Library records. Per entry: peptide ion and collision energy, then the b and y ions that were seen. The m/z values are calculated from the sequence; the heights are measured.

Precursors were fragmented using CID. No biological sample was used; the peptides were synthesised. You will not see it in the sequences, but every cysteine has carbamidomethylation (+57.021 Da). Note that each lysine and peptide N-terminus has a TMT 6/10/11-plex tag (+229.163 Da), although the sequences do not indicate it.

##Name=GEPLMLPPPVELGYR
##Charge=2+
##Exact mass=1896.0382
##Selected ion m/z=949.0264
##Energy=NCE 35
Peak: 287.192, Intensity: 1 (b1)
Peak: 416.234, Intensity: 20 (b2)
Peak: 417.229, Intensity: 2 (y7++)
Peak: 508.288, Intensity: 7 (y4)
Peak: 513.287, Intensity: 2 (b3)
Peak: 626.371, Intensity: 12 (b4)
Peak: 757.412, Intensity: 42 (b5)
Peak: 833.452, Intensity: 3 (y7)
Peak: 870.496, Intensity: 62 (b6)
Peak: 930.504, Intensity: 9 (y8)
Peak: 967.548, Intensity: 5 (b7)
Peak: 1027.557, Intensity: 100 (y9)
Peak: 1140.641, Intensity: 18 (y10)
Peak: 1271.682, Intensity: 9 (y11)
Peak: 1384.766, Intensity: 2 (y12)
Peak: 1389.765, Intensity: 3 (b11)
Peak: 1481.818, Intensity: 36 (y13)
Peak: 1610.861, Intensity: 1 (y14)
Peak: 1722.934, Intensity: 1 (b14)

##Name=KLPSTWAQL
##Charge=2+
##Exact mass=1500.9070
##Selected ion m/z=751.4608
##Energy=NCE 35
Peak: 260.160, Intensity: 1 (y2)
Peak: 442.802, Intensity: 2 (b4++)
Peak: 493.326, Intensity: 9 (b5++)
Peak: 586.366, Intensity: 25 (b6++)
Peak: 587.428, Intensity: 13 (b1)
Peak: 618.325, Intensity: 3 (y5)
Peak: 621.884, Intensity: 49 (b7++)
Peak: 685.913, Intensity: 100 (b8++)
Peak: 700.512, Intensity: 12 (b2)
Peak: 802.409, Intensity: 6 (y7)
Peak: 884.597, Intensity: 2 (b4)
Peak: 915.493, Intensity: 4 (y8)
Peak: 985.645, Intensity: 4 (b5)
Peak: 1171.724, Intensity: 4 (b6)
Peak: 1242.761, Intensity: 10 (b7)

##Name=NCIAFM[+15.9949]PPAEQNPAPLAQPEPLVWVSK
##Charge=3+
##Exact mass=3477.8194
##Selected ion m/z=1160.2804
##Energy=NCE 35
Peak: 376.276, Intensity: 3 (y1)
Peak: 463.308, Intensity: 7 (y2)
Peak: 504.244, Intensity: 2 (b2)
Peak: 529.334, Intensity: 2 (y7++)
Peak: 562.376, Intensity: 3 (y3)
Peak: 617.328, Intensity: 6 (b3)
Peak: 642.382, Intensity: 11 (y9++)
Peak: 688.365, Intensity: 7 (b4)
Peak: 706.411, Intensity: 4 (y10++)
Peak: 741.930, Intensity: 2 (y11++)
Peak: 748.456, Intensity: 16 (y4)
Peak: 835.433, Intensity: 15 (b5)
Peak: 846.998, Intensity: 31 (y13++)
Peak: 847.524, Intensity: 33 (y5)
Peak: 882.516, Intensity: 1 (y14++)
Peak: 931.043, Intensity: 41 (y15++)
Peak: 960.608, Intensity: 1 (y6)
Peak: 982.469, Intensity: 98 (b6)
Peak: 988.064, Intensity: 7 (y16++)
Peak: 1052.094, Intensity: 3 (y17++)
Peak: 1057.661, Intensity: 13 (y7)
Peak: 1079.521, Intensity: 3 (b7)
Peak: 1116.615, Intensity: 5 (y18++)
Peak: 1186.703, Intensity: 2 (y8)
Peak: 1200.660, Intensity: 2 (y20++)
Peak: 1247.611, Intensity: 7 (b9)
Peak: 1249.186, Intensity: 68 (y21++)
Peak: 1283.756, Intensity: 100 (y9)
Peak: 1322.704, Intensity: 9 (y22++)
Peak: 1376.654, Intensity: 7 (b10)
Peak: 1396.238, Intensity: 5 (y23++)
Peak: 1411.815, Intensity: 21 (y10)
Peak: 1431.757, Intensity: 4 (y24++)
Peak: 1482.852, Intensity: 9 (y11)
Peak: 1488.299, Intensity: 2 (y25++)
Peak: 1504.713, Intensity: 9 (b11)
Peak: 1568.314, Intensity: 2 (y26++)
Peak: 1595.936, Intensity: 1 (y12)
Peak: 1618.755, Intensity: 22 (b12)
Peak: 1692.989, Intensity: 13 (y13)
Peak: 1764.026, Intensity: 1 (y14)
Peak: 1786.845, Intensity: 23 (b14)
Peak: 1861.078, Intensity: 3 (y15)
Peak: 1996.982, Intensity: 1 (b16)

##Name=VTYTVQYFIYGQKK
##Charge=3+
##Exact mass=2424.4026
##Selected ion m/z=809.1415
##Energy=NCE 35
Peak: 329.239, Intensity: 28 (b1)
Peak: 367.270, Intensity: 7 (y2++)
Peak: 376.276, Intensity: 50 (y1)
Peak: 430.286, Intensity: 22 (b2)
Peak: 431.300, Intensity: 9 (y3++)
Peak: 459.810, Intensity: 37 (y4++)
Peak: 541.342, Intensity: 50 (y5++)
Peak: 593.350, Intensity: 26 (b3)
Peak: 597.884, Intensity: 35 (y6++)
Peak: 671.418, Intensity: 54 (y7++)
Peak: 694.397, Intensity: 52 (b4)
Peak: 733.534, Intensity: 30 (y2)
Peak: 752.950, Intensity: 46 (y8++)
Peak: 793.466, Intensity: 63 (b5)
Peak: 816.979, Intensity: 13 (y9++)
Peak: 861.592, Intensity: 20 (y3)
Peak: 866.514, Intensity: 48 (y10++)
Peak: 917.037, Intensity: 65 (y11++)
Peak: 918.614, Intensity: 89 (y4)
Peak: 921.524, Intensity: 89 (b6)
Peak: 998.569, Intensity: 72 (y12++)
Peak: 1025.574, Intensity: 70 (b13++)
Peak: 1049.093, Intensity: 74 (y13++)
Peak: 1081.677, Intensity: 100 (y5)
Peak: 1084.588, Intensity: 43 (b7)
Peak: 1194.761, Intensity: 28 (y6)
Peak: 1231.656, Intensity: 46 (b8)
Peak: 1341.829, Intensity: 24 (y7)
Peak: 1344.740, Intensity: 28 (b9)
Peak: 1504.893, Intensity: 11 (y8)
Peak: 1507.803, Intensity: 15 (b10)
Peak: 1564.825, Intensity: 2 (b11)
Peak: 1632.951, Intensity: 4 (y9)
Peak: 1692.883, Intensity: 2 (b12)

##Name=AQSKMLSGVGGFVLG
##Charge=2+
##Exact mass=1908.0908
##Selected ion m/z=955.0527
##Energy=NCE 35
Peak: 301.207, Intensity: 1 (b1)
Peak: 516.298, Intensity: 1 (b3)
Peak: 549.303, Intensity: 1 (y6)
Peak: 602.860, Intensity: 6 (b7++)
Peak: 631.371, Intensity: 10 (b8++)
Peak: 680.905, Intensity: 27 (b9++)
Peak: 709.416, Intensity: 15 (b10++)
Peak: 737.926, Intensity: 24 (b11++)
Peak: 740.923, Intensity: 2 (y13++)
Peak: 792.425, Intensity: 2 (y9)
Peak: 804.953, Intensity: 2 (y14++)
Peak: 811.460, Intensity: 100 (b12++)
Peak: 860.995, Intensity: 98 (b13++)
Peak: 873.556, Intensity: 11 (b4)
Peak: 905.509, Intensity: 3 (y10)
Peak: 917.537, Intensity: 72 (b14++)
Peak: 1004.596, Intensity: 5 (b5)
Peak: 1117.680, Intensity: 7 (b6)
Peak: 1204.712, Intensity: 6 (b7)
Peak: 1261.734, Intensity: 2 (b8)
Peak: 1360.802, Intensity: 7 (b9)
Peak: 1393.807, Intensity: 1 (y12)
Peak: 1417.824, Intensity: 2 (b10)
Peak: 1474.845, Intensity: 1 (b11)

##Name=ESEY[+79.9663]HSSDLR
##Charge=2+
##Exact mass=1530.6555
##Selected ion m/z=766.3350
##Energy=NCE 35
Peak: 288.203, Intensity: 74 (y2)
Peak: 289.151, Intensity: 5 (y5++)
Peak: 357.680, Intensity: 8 (y6++)
Peak: 359.213, Intensity: 7 (b1)
Peak: 403.230, Intensity: 3 (y3)
Peak: 446.245, Intensity: 10 (b2)
Peak: 478.192, Intensity: 7 (b5++)
Peak: 479.195, Intensity: 6 (y7++)
Peak: 490.262, Intensity: 11 (y4)
Peak: 521.708, Intensity: 10 (b6++)
Peak: 543.716, Intensity: 4 (y8++)
Peak: 565.224, Intensity: 14 (b7++)
Peak: 575.287, Intensity: 19 (b3)
Peak: 577.294, Intensity: 16 (y5)
Peak: 587.232, Intensity: 15 (y9++)
Peak: 622.737, Intensity: 12 (b8++)
Peak: 679.279, Intensity: 44 (b9++)
Peak: 714.353, Intensity: 100 (y6)
Peak: 818.317, Intensity: 6 (b4)
Peak: 955.376, Intensity: 9 (b5)
Peak: 957.383, Intensity: 12 (y7)
Peak: 1042.408, Intensity: 6 (b6)
Peak: 1086.425, Intensity: 2 (y8)
Peak: 1129.440, Intensity: 7 (b7)
Peak: 1173.457, Intensity: 18 (y9)
Peak: 1244.467, Intensity: 81 (b8)
Peak: 1357.551, Intensity: 22 (b9)

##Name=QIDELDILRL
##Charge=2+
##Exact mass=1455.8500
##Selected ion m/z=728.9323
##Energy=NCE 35
Peak: 288.203, Intensity: 2 (y2)
Peak: 358.229, Intensity: 16 (b1)
Peak: 401.287, Intensity: 18 (y3)
Peak: 471.313, Intensity: 8 (b2)
Peak: 514.371, Intensity: 80 (y4)
Peak: 586.340, Intensity: 74 (b3)
Peak: 629.398, Intensity: 7 (y5)
Peak: 663.385, Intensity: 84 (b9++)
Peak: 742.482, Intensity: 13 (y6)
Peak: 828.466, Intensity: 7 (b5)
Peak: 871.525, Intensity: 51 (y7)
Peak: 943.493, Intensity: 100 (b6)
Peak: 986.552, Intensity: 13 (y8)
Peak: 1056.578, Intensity: 13 (b7)
Peak: 1099.636, Intensity: 13 (y9)
Peak: 1169.661, Intensity: 7 (b8)

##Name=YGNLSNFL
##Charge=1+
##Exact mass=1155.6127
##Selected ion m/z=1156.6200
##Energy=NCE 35
Peak: 393.213, Intensity: 9 (y3)
Peak: 450.255, Intensity: 5 (b2)
Peak: 564.298, Intensity: 27 (b3)
Peak: 677.382, Intensity: 33 (b4)
Peak: 764.394, Intensity: 28 (y7)
Peak: 878.457, Intensity: 63 (b6)
Peak: 1025.525, Intensity: 100 (b7)

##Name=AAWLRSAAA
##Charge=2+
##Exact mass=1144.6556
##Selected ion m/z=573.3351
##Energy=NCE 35
Peak: 301.207, Intensity: 31 (b1)
Peak: 319.161, Intensity: 1 (y4)
Peak: 372.244, Intensity: 26 (b2)
Peak: 414.258, Intensity: 80 (b5++)
Peak: 423.235, Intensity: 12 (y8++)
Peak: 457.774, Intensity: 34 (b6++)
Peak: 475.262, Intensity: 11 (y5)
Peak: 493.293, Intensity: 35 (b7++)
Peak: 528.811, Intensity: 100 (b8++)
Peak: 558.324, Intensity: 61 (b3)
Peak: 588.346, Intensity: 14 (y6)
Peak: 671.408, Intensity: 49 (b4)
Peak: 774.426, Intensity: 34 (y7)
Peak: 827.509, Intensity: 2 (b5)
Peak: 845.463, Intensity: 58 (y8)
Peak: 985.578, Intensity: 2 (b7)

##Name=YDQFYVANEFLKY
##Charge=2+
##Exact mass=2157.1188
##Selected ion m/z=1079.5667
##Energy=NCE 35
Peak: 393.234, Intensity: 13 (b1)
Peak: 508.260, Intensity: 100 (b2)
Peak: 521.792, Intensity: 1 (y6++)
Peak: 539.339, Intensity: 38 (y2)
Peak: 636.319, Intensity: 39 (b3)
Peak: 652.423, Intensity: 18 (y3)
Peak: 783.387, Intensity: 49 (b4)
Peak: 799.492, Intensity: 34 (y4)
Peak: 928.534, Intensity: 16 (y5)
Peak: 946.451, Intensity: 66 (b5)
Peak: 1042.577, Intensity: 26 (y6)
Peak: 1045.519, Intensity: 48 (b6)
Peak: 1113.614, Intensity: 56 (y7)
Peak: 1116.556, Intensity: 30 (b7)
Peak: 1212.683, Intensity: 29 (y8)
Peak: 1230.599, Intensity: 11 (b8)
Peak: 1359.642, Intensity: 19 (b9)
Peak: 1375.746, Intensity: 20 (y9)
Peak: 1506.710, Intensity: 10 (b10)
Peak: 1522.814, Intensity: 8 (y10)
Peak: 1619.794, Intensity: 9 (b11)
Peak: 1650.873, Intensity: 12 (y11)
Peak: 1765.900, Intensity: 3 (y12)

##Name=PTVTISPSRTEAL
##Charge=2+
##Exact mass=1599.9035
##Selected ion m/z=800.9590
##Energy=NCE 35
Peak: 428.271, Intensity: 22 (b2)
Peak: 527.339, Intensity: 27 (b3)
Peak: 584.848, Intensity: 24 (b9++)
Peak: 589.330, Intensity: 2 (y5)
Peak: 628.387, Intensity: 37 (b4)
Peak: 635.372, Intensity: 8 (b10++)
Peak: 676.362, Intensity: 5 (y6)
Peak: 699.893, Intensity: 100 (b11++)
Peak: 735.412, Intensity: 31 (b12++)
Peak: 741.471, Intensity: 36 (b5)
Peak: 773.415, Intensity: 29 (y7)
Peak: 828.503, Intensity: 51 (b6)
Peak: 860.447, Intensity: 47 (y8)
Peak: 925.556, Intensity: 1 (b7)
Peak: 973.531, Intensity: 26 (y9)
Peak: 1012.588, Intensity: 5 (b8)
Peak: 1074.579, Intensity: 65 (y10)
Peak: 1173.647, Intensity: 16 (y11)
Peak: 1274.695, Intensity: 9 (y12)
Peak: 1398.779, Intensity: 1 (b11)

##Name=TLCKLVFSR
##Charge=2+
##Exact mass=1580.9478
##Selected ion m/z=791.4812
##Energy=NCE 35
Peak: 262.151, Intensity: 6 (y2)
Peak: 331.218, Intensity: 20 (b1)
Peak: 409.219, Intensity: 25 (y3)
Peak: 444.302, Intensity: 15 (b2)
Peak: 481.299, Intensity: 26 (b4++)
Peak: 489.819, Intensity: 21 (y6++)
Peak: 508.288, Intensity: 21 (y4)
Peak: 537.841, Intensity: 52 (b5++)
Peak: 569.834, Intensity: 80 (y7++)
Peak: 587.375, Intensity: 100 (b6++)
Peak: 604.333, Intensity: 21 (b3)
Peak: 621.372, Intensity: 29 (y5)
Peak: 626.376, Intensity: 11 (y8++)
Peak: 660.909, Intensity: 74 (b7++)
Peak: 704.425, Intensity: 73 (b8++)
Peak: 961.591, Intensity: 25 (b4)
Peak: 978.630, Intensity: 22 (y6)
Peak: 1074.675, Intensity: 39 (b5)
Peak: 1138.660, Intensity: 41 (y7)
Peak: 1173.743, Intensity: 21 (b6)
Peak: 1251.745, Intensity: 47 (y8)
Peak: 1320.811, Intensity: 24 (b7)
Peak: 1407.843, Intensity: 42 (b8)